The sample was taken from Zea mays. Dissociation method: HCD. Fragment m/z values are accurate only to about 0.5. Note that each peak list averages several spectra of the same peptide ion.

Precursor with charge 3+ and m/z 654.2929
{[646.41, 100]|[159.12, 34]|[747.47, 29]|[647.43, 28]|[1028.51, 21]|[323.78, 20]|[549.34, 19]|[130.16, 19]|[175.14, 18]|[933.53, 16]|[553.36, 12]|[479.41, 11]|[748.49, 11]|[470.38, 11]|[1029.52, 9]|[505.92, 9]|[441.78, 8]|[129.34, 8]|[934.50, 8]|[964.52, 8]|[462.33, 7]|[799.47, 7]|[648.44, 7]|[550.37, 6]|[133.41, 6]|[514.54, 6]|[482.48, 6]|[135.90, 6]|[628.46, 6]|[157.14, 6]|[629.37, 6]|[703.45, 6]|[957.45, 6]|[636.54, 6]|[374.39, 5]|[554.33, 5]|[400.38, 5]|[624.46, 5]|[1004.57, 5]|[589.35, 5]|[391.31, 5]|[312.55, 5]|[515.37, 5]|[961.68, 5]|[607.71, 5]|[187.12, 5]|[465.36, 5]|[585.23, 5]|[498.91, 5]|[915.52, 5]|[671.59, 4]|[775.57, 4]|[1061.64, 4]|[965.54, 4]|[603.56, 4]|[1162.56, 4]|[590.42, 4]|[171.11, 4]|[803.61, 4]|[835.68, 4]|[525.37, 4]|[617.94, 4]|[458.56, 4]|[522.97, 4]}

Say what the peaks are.
646.41	y_6
159.12	imm. W
747.47	y_7
647.43	y_6 iso1
1028.51	b_10
323.78	y_6++
549.34	y_5
175.14	y_1
933.53	y_8
553.36	b_5
479.41	b_9++
748.49	y_7 iso1
470.38	b_9-H2O++
1029.52	b_10 iso1
505.92	b_10-H2O++
934.50	y_8 iso1
462.33	y_4
799.47	b_7
550.37	y_5 iso1
628.46	y_6-H2O
957.45	b_9
554.33	b_5 iso1
400.38	b_7++
1004.57	y_9
391.31	y_3
915.52	y_8-H2O
1061.64	y_10
1162.56	y_11

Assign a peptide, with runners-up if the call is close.
1. PSC[+57.0215]HAVM[+15.9949]TGAWTPSATDR (99%)